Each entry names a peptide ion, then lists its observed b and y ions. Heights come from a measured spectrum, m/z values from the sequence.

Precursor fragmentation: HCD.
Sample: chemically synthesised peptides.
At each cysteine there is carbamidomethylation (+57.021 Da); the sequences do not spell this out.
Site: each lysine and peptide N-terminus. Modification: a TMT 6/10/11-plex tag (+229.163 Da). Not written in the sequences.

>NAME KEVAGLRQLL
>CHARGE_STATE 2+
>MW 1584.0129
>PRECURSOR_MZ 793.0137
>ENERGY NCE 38
m/e | norm. int. | annotation
606.895 | 100 | b7^2
716.471 | 41 | b2
587.428 | 38 | b1
670.924 | 35 | b8^2
869.557 | 33 | y8
727.466 | 28 | b9^2
528.845 | 25 | b6^2
998.599 | 24 | y9
770.488 | 22 | y7
529.346 | 21 | y4
472.302 | 20 | b5^2
1056.682 | 18 | b6
886.576 | 17 | b4
815.539 | 16 | b3
699.451 | 15 | y6
943.598 | 15 | b5
132.102 | 8 | y1

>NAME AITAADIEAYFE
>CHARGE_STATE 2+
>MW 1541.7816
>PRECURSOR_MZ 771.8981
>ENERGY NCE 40
m/e | norm. int. | annotation
772.440 | 100 | b6
586.376 | 17 | b4
657.413 | 14 | b5
1014.567 | 14 | b8
295.129 | 13 | y2
885.524 | 13 | b7
515.339 | 11 | b3
301.207 | 9 | b1
414.291 | 9 | b2
148.060 | 5 | y1
1085.604 | 5 | b9

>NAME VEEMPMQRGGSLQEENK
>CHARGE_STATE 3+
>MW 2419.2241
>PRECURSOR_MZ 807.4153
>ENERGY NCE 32
m/e | norm. int. | annotation
587.324 | 100 | b3
718.364 | 100 | b4
376.276 | 76 | y1
329.239 | 72 | b1
458.281 | 45 | b2
490.319 | 32 | y2
748.404 | 28 | y4
619.361 | 26 | y3
1190.621 | 26 | y9
917.461 | 23 | y14^2
1046.504 | 23 | y16^2
851.941 | 21 | y13^2
946.458 | 21 | b6
876.462 | 17 | y5
1074.516 | 17 | b7
981.982 | 15 | y15^2
815.417 | 13 | b5
901.442 | 13 | b14^2
989.547 | 9 | y6
615.812 | 6 | b8^2

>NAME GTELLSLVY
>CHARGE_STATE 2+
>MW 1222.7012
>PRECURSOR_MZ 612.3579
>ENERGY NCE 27
m/e | norm. int. | annotation
943.566 | 100 | b7
830.482 | 75 | b6
630.366 | 24 | b4
743.450 | 22 | b5
281.150 | 21 | y2
1042.635 | 11 | b8
182.081 | 8 | y1
517.282 | 5 | b3

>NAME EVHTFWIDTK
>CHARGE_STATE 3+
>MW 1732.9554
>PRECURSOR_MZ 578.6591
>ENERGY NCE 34
m/e | norm. int. | annotation
592.350 | 100 | y3
348.698 | 77 | b4^2
477.323 | 69 | y2
705.434 | 50 | y4
422.232 | 40 | b5^2
298.174 | 39 | b3^2
595.340 | 23 | b3
376.276 | 22 | y1
891.514 | 22 | y5
458.281 | 21 | b2
515.271 | 20 | b6^2
696.388 | 12 | b4
843.456 | 11 | b5
359.213 | 9 | b1
571.813 | 8 | b7^2
629.327 | 5 | b8^2
1038.582 | 4 | y6
446.260 | 2 | y5^2
1029.536 | 1 | b6

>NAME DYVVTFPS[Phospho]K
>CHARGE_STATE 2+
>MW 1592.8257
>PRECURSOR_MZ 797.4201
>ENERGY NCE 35
m/e | norm. int. | annotation
607.329 | 100 | b3
376.276 | 79 | y1
706.397 | 79 | b4
508.260 | 69 | b2
345.197 | 65 | b1
807.445 | 62 | b5
954.513 | 33 | b6

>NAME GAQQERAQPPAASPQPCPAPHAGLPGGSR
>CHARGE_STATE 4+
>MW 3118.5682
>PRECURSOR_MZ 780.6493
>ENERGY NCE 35
m/e | norm. int. | annotation
761.402 | 100 | b13^2
873.958 | 99 | b15^2
948.501 | 58 | y10
1116.591 | 50 | y12
717.886 | 39 | b12^2
474.754 | 31 | y10^2
549.796 | 28 | b8^2
1373.674 | 27 | y14
714.389 | 26 | y8
682.368 | 22 | b11^2
473.247 | 19 | y5
1002.500 | 17 | b17^2
558.799 | 16 | y12^2
643.352 | 15 | y7
687.341 | 15 | y14^2
1098.585 | 13 | b8
851.448 | 12 | y9
1086.545 | 11 | b19^2
1019.538 | 9 | y11
1276.621 | 7 | y13
743.389 | 6 | b5
175.119 | 4 | y1
799.896 | 4 | y16^2
802.736 | 4 | b21^3
809.929 | 4 | b14^2
845.422 | 4 | b23^3
1521.797 | 4 | b13
598.323 | 3 | b9^2
614.346 | 3 | b4
638.814 | 3 | y13^2
883.117 | 3 | b24^3
1434.765 | 3 | b12
450.248 | 2 | b6^2
486.287 | 2 | b3
510.273 | 2 | y11^2
586.331 | 2 | y6
674.671 | 2 | y21^3
843.412 | 2 | y17^2
1011.502 | 2 | y21^2

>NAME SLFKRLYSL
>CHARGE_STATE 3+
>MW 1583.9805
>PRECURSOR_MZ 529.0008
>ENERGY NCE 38
m/e | norm. int. | annotation
430.286 | 100 | b2
219.134 | 75 | y2
467.810 | 75 | b4^2
132.102 | 38 | y1
317.202 | 32 | b1
578.358 | 30 | y7^2
634.900 | 30 | y8^2
545.860 | 10 | b5^2
577.355 | 10 | b3
651.382 | 10 | y5
382.197 | 8 | y3
683.934 | 8 | b7^2
504.824 | 5 | y6^2
602.403 | 5 | b6^2

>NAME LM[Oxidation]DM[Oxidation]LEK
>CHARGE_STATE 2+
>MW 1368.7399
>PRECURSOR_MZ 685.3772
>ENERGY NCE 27
m/e | norm. int. | annotation
605.317 | 100 | b3
765.438 | 63 | y4
376.276 | 53 | y1
343.254 | 46 | b1
490.290 | 14 | b2
505.318 | 13 | y2
880.465 | 11 | y5
994.479 | 11 | b6
1027.500 | 8 | y6
865.436 | 3 | b5

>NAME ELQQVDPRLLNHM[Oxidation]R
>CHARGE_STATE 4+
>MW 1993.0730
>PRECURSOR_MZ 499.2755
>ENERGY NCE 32
m/e | norm. int. | annotation
526.793 | 100 | y8^2
351.531 | 39 | y8^3
472.297 | 39 | b2
600.355 | 29 | b3
359.213 | 22 | b1
728.414 | 13 | b4
942.509 | 12 | b6
697.870 | 11 | y11^2
633.840 | 8 | y10^2
584.306 | 6 | y9^2
175.119 | 3 | y1
230.110 | 3 | y3^2
322.154 | 2 | y2
459.213 | 2 | y3
573.256 | 2 | y4
768.441 | 1 | b11^2

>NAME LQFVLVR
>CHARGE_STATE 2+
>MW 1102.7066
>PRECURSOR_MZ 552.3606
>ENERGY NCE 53
m/e | norm. int. | annotation
471.313 | 100 | b2
175.119 | 64 | y1
618.381 | 46 | b3
343.254 | 45 | b1
274.187 | 9 | y2
717.450 | 9 | b4
387.271 | 5 | y3
486.340 | 3 | y4
633.408 | 3 | y5
761.467 | 2 | y6

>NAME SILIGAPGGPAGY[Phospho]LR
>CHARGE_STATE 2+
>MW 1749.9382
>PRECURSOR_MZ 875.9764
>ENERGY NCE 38
m/e | norm. int. | annotation
543.370 | 100 | b3
430.286 | 77 | b2
317.202 | 60 | b1
967.440 | 56 | y9
713.476 | 50 | b5
784.513 | 50 | b6
656.454 | 40 | b4
1095.498 | 38 | y11
175.119 | 25 | y1
1208.582 | 18 | y12
870.387 | 14 | y8
1321.666 | 13 | y13
756.344 | 12 | y6
813.365 | 12 | y7
995.609 | 9 | b9
588.254 | 6 | y4
1038.477 | 6 | y10
1434.750 | 5 | y14
288.203 | 4 | y2
938.587 | 4 | b8
484.223 | 3 | y9^2
1576.834 | 3 | b14
531.233 | 2 | y3
1163.699 | 1 | b11

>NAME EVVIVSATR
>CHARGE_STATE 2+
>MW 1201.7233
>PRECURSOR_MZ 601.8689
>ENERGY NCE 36
m/e | norm. int. | annotation
670.434 | 100 | b4
557.350 | 97 | b3
175.119 | 73 | y1
359.213 | 70 | b1
844.525 | 63 | y8
458.281 | 53 | b2
769.502 | 50 | b5
745.457 | 43 | y7
646.388 | 30 | y6
856.534 | 27 | b6
533.304 | 17 | y5
1028.619 | 17 | b8
434.236 | 13 | y4
276.167 | 7 | y2
347.204 | 7 | y3
927.571 | 7 | b7

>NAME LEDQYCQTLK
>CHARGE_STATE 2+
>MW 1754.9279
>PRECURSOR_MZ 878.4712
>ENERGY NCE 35
m/e | norm. int. | annotation
587.324 | 100 | b3
376.276 | 62 | y1
715.382 | 34 | b4
343.254 | 32 | b1
472.297 | 32 | b2
489.360 | 26 | y2
590.407 | 26 | y3
718.466 | 13 | y4
1169.619 | 13 | y7
1038.476 | 11 | b6
1041.560 | 10 | y6
1166.535 | 8 | b7
1267.583 | 7 | b8
1284.646 | 6 | y8
1413.688 | 4 | y9
1380.667 | 3 | b9